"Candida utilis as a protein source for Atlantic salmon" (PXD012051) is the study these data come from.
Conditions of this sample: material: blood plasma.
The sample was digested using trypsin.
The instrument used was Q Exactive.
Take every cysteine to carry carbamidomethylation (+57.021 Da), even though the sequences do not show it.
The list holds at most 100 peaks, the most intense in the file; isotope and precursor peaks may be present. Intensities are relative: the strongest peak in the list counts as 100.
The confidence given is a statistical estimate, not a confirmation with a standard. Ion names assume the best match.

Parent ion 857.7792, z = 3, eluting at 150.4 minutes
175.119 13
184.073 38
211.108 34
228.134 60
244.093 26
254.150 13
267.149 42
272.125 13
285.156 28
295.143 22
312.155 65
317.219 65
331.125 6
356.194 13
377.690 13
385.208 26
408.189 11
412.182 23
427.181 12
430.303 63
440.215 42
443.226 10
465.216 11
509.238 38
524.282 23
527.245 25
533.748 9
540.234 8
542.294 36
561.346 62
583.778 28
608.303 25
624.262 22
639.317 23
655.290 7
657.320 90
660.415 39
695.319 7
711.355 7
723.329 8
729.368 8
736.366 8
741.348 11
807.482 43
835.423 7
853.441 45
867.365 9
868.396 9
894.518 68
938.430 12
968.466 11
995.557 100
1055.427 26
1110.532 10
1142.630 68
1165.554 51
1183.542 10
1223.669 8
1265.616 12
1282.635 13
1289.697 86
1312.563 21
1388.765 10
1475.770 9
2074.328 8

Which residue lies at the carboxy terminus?
K, lysine.

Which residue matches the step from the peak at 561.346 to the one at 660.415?
The interval measures 99.069 and matches valine (V), residue mass 99.068.

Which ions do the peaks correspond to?
317.219 [y3 +GIK], 430.303 [y4 +I], 561.346 [y5 +M], 660.415 [y6 +V], 807.482 [y7 +F], 894.518 [y8 +S], 995.557 [y9 +T], 1142.630 [y10 +F], 1289.697 [y11 +F], 1388.765 [y12 +V], 228.134 [b2 +VQ], 285.156 [b3 +G], 356.194 [b4 +A], 443.226 [b5 +S], 542.294 [b6 +V], 657.320 [b7 +D], 853.441 [b9 +PV], 968.466 [b10 +D], 1282.635 [b13 +QSV], 211.108 [b2-17], 267.149 [b3-18], 524.282 [b6-18], 639.317 [b7-18], 736.366 [b8-18], 835.423 [b9-18], 1165.554 [b12-18], 244.093 [int(DQ)], 295.143 [int(FF)], 312.155 [int(VDP)], 331.125 [int(DQS)], 427.181 [int(DPVD)], 440.215 [int(PVDQ)], 465.216 [int(SFVM)], 527.245 [int(PVDQS)]

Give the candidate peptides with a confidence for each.
VQGASVDPVDQSVFFTSFVMIGIK (prob. 0.99)

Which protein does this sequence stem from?
Complement C5 isoform X1 (c5, A0A1S3PRG9), residues 1143 to 1166.

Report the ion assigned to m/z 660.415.
What appears at m/z 660.415 is y6, namely the last 6 residues (VMIGIK), charge 1+.

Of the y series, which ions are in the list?
y3, y4, y5, y6, y7, y8, y9, y10, y11 and y12.

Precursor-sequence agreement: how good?
From the calculated m/z, 857.7770, an error of +2.6 ppm follows.